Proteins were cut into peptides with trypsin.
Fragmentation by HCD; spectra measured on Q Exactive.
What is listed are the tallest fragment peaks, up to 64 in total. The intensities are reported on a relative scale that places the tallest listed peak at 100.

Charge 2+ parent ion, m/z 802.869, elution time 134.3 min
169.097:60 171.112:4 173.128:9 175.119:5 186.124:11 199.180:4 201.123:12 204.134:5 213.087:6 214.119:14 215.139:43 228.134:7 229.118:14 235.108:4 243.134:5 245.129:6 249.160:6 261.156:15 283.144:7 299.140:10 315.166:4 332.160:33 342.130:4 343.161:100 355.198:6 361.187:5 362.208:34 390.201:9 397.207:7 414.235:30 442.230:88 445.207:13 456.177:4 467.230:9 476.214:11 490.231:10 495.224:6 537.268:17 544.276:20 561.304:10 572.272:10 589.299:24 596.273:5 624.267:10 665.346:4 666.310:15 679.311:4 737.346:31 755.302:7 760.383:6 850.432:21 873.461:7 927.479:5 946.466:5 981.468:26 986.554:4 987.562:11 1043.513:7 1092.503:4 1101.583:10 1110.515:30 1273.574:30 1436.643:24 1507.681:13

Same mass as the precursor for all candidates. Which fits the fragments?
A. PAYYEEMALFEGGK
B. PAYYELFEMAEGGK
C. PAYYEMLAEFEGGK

Candidate C: PAYYEMLAEFEGGK. The b and y ions that match come to 13 for A, 13 for B and 17 for C.

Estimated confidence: almost certain
Annotation:
169.097: b2
186.124: y2-H2O
204.134: y2
261.156: y3
332.160: b3
390.201: y4
456.177: int YYE
467.230: a4
495.224: b4
537.268: y5
596.273: a5
624.267: b5
666.310: y6
737.346: y7
755.302: b6
850.432: y8
981.468: y9
1092.503: y10-H2O
1110.515: y10
1273.574: y11
1436.643: y12
1507.681: y13